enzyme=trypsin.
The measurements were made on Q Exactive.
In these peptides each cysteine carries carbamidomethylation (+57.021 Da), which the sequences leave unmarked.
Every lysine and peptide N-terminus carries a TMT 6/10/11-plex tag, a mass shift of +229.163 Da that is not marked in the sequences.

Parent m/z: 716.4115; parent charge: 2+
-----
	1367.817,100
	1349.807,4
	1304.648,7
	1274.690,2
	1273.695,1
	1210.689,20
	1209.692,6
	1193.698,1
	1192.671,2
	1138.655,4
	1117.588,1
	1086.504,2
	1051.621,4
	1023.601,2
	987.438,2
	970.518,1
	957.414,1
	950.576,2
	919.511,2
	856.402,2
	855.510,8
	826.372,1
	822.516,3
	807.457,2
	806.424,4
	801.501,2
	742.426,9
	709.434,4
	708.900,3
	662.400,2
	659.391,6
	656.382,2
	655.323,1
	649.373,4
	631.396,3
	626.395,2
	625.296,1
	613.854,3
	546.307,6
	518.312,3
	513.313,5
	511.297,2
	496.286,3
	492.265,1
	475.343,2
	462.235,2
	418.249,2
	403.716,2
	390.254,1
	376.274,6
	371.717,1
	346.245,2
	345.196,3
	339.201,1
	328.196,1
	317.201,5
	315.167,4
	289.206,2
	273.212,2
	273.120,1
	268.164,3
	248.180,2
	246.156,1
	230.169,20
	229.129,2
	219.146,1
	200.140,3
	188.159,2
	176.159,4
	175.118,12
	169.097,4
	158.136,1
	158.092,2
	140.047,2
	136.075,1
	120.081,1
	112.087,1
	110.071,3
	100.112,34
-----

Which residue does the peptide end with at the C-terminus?
It is arginine (R).

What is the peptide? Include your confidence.
STQLM(+15.99)IPAVAR
How sure: firm, 99%

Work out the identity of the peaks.
112.087 imm(R-17), 158.092 y1-17, 175.118 y1, 229.129 y2-17, 230.169 cleaved tag, 246.156 y2, 289.206 a1, 317.201 b1, 328.196 y3-17, 390.254 a2, 418.249 b2, 496.286 y5-17, 513.313 y5, 518.312 a3, 546.307 b3, 626.395 y6, 631.396 a4, 659.391 b4, 709.434 y7-64, 742.426 b5-64, 806.424 b5, 822.516 y8-64, 855.510 b6-64, 919.511 b6, 950.576 y9-64, 1023.601 b8-64, 1051.621 y10-64, 1193.698 b10-64